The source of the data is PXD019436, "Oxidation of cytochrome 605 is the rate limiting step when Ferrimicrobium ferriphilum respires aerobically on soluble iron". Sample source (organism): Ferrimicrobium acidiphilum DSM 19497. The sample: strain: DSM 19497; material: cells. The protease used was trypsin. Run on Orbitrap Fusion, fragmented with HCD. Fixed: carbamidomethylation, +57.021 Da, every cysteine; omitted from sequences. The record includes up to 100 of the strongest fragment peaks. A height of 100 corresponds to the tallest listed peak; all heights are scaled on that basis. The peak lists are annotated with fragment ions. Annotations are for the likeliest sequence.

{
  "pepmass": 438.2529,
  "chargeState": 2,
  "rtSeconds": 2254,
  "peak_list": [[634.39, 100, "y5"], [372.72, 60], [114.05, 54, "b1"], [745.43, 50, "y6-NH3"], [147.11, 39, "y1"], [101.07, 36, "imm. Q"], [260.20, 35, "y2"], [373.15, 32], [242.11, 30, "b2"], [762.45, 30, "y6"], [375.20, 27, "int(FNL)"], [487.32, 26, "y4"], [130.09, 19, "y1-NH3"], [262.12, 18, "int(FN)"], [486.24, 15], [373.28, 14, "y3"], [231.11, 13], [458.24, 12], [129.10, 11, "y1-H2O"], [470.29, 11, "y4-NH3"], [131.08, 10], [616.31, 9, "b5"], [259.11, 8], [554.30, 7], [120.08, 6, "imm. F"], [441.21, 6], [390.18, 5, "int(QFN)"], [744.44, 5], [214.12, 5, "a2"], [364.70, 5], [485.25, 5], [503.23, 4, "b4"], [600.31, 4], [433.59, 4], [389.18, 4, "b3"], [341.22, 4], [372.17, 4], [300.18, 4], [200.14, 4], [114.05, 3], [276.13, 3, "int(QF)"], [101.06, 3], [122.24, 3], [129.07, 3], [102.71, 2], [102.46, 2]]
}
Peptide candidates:
* (ac)-AQFNLLK, probability 99%
Molecular formula: C41H66N10O11
Calculated mass: 874.4913 Da
Backbone bonds with an ion: 6 of 6
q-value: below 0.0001
Organism: Ferrimicrobium acidiphilum
Order taken from the database: none